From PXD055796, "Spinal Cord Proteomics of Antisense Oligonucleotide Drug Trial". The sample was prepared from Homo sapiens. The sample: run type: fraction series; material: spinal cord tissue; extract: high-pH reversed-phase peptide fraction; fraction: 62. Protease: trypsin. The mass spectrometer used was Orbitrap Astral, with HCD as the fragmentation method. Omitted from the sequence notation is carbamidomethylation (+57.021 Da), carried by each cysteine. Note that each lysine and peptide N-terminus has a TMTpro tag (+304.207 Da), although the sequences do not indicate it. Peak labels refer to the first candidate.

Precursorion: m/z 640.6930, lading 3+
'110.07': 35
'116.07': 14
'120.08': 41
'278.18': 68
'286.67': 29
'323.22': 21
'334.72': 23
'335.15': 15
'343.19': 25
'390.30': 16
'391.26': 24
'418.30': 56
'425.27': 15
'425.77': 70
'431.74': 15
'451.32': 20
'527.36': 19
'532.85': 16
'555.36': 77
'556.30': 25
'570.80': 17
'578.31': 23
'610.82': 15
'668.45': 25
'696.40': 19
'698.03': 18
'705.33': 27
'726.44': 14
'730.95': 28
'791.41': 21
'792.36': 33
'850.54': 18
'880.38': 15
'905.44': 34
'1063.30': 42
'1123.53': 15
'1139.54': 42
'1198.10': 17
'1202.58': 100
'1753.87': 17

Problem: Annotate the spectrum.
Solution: 335.15 is y2 +CR, 705.33 is y6, 792.36 is y7 +S, 905.44 is y8 +L, 1139.54 is y10 +SF, 418.30 is b1 +I, 555.36 is b2 +H, 278.18 is b2++, 668.45 is b3 +I, 334.72 is b3++, 391.26 is b4++ +L, 850.54 is b5-H2O, 425.77 is b5-H2O++, 390.30 is a1, 527.36 is a2, 110.07 is Imm-H, 120.08 is Imm-F

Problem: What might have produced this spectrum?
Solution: IHILSFLSGLAECR
Conf.: confident, 99%

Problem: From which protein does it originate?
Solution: Stonin-2 (STON2, Q8WXE9), residues 599 to 612.

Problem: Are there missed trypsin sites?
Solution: None.

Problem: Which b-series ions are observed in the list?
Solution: b1, b2, b3 and b4.